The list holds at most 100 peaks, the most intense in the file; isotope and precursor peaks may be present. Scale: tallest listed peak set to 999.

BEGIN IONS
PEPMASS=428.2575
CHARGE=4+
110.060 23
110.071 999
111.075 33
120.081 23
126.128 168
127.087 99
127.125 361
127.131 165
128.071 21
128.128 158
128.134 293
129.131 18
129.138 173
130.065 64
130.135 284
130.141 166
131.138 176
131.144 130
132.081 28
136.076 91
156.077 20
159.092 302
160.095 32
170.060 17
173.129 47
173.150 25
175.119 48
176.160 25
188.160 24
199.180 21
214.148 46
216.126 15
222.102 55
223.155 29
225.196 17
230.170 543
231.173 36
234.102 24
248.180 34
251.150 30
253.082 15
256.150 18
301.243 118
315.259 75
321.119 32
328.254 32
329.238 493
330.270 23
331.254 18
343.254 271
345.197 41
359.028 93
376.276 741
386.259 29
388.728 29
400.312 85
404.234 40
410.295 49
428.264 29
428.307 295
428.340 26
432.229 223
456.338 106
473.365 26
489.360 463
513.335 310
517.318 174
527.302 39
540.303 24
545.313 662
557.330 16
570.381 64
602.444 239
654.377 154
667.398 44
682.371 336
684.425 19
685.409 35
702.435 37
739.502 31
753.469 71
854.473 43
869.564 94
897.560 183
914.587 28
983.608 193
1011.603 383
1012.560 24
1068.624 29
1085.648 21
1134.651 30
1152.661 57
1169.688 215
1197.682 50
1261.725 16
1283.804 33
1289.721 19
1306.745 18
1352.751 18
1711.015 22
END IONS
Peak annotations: 376.276 [y1], 513.335 [y2], 667.398 [y6^2+], 540.303 [b2], 897.560 [b3], 1011.603 [b4], 1197.682 [b5], 869.564 [a3], 983.608 [a4], 1169.688 [a5], 110.071 [imm H], 120.081 [imm F], 136.076 [imm Y], 159.092 [imm W], 230.170 [intact tag], 126.128 [tag reporter], 127.125 [tag reporter], 127.131 [tag reporter], 128.128 [tag reporter], 128.134 [tag reporter], 129.131 [tag reporter], 129.138 [tag reporter], 130.135 [tag reporter], 130.141 [tag reporter], 131.138 [tag reporter], 131.144 [tag reporter], 111.075 [imm H isotope], 160.095 [imm W isotope], 231.173 [intact tag isotope]
Peptide matches:
- (+229.16)-FYK(+229.16)NWHK(+229.16) (prob. 99%)
Formula: C75[13C]12H127N16[15N]3O16 | Calculated mass: 1709.0022 Da | Precursor mass error: -0.8 ppm | Matched intensity: 53% | Cleavages seen: 6 of 6 | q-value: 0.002 | Measured neutral mass: 1709.001 Da | Residues whose order the peaks leave open: none

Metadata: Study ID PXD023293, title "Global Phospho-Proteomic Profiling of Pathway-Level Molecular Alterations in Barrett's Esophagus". Taxon: Homo sapiens. Sample details: material: esophageal biopsy; multiplexed: Barrett's esophagus, paired adjacent normal and non-Barrett's control biopsies. Protein cleavage by trypsin. Instrument: Q Exactive HF-X. Charge deconvolution was applied to those fragments whose charge was readable.